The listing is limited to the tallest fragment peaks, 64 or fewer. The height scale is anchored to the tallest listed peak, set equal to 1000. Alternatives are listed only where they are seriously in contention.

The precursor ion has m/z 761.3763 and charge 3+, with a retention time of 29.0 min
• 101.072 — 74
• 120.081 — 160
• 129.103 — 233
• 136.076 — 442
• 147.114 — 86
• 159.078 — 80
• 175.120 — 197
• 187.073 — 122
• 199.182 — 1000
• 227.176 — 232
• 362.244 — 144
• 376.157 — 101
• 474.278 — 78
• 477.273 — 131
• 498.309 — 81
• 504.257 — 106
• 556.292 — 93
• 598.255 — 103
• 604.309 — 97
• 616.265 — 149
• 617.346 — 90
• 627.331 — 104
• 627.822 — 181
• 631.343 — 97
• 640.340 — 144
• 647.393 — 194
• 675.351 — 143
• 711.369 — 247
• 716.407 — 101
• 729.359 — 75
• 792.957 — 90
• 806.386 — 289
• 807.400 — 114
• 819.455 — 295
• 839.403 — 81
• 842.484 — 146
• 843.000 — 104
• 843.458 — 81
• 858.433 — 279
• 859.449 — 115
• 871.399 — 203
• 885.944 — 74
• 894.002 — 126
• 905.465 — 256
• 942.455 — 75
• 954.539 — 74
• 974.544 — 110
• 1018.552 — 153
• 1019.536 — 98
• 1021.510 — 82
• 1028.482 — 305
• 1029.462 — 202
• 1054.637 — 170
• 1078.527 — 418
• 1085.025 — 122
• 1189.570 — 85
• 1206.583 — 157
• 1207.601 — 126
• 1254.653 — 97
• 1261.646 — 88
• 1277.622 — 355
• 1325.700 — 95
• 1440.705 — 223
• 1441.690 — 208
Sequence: IIGDNTDLYAQGYFAYDSKK
Confidence in the match: almost certain
PTMs: none; Precursor error: +7.4 ppm; Matched intensity: 48%; Backbone bonds with an ion: 15 of 19; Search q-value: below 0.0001; Measured neutral mass: 2281.107 Da
Marked peaks:
101.072 → imm. Q
120.081 → imm. F
129.103 → y1-H2O
136.076 → imm. Y
147.114 → y1
199.182 → a2
227.176 → b2
362.244 → y3
477.273 → y4
640.340 → y5
711.369 → y6
729.359 → b7
858.433 → y7
942.455 → y16++
1021.510 → y8
1028.482 → y18++
1078.527 → y9
1085.025 → y19++
1189.570 → y10-NH3
1206.583 → y10
1277.622 → y11
1440.705 → y12

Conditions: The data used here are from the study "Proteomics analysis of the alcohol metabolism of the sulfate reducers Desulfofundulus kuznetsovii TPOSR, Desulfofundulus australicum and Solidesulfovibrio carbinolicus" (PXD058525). Sample conditions: material: cells; genotype: wild type; treatment: electron donor: ethanol; dose: 20 mM; medium: sulfate basal medium with cobalt and vitamin B12; time: mid-exponential phase. Protease: trypsin. MS2 spectra: HCD, acquired on Orbitrap Exploris 480.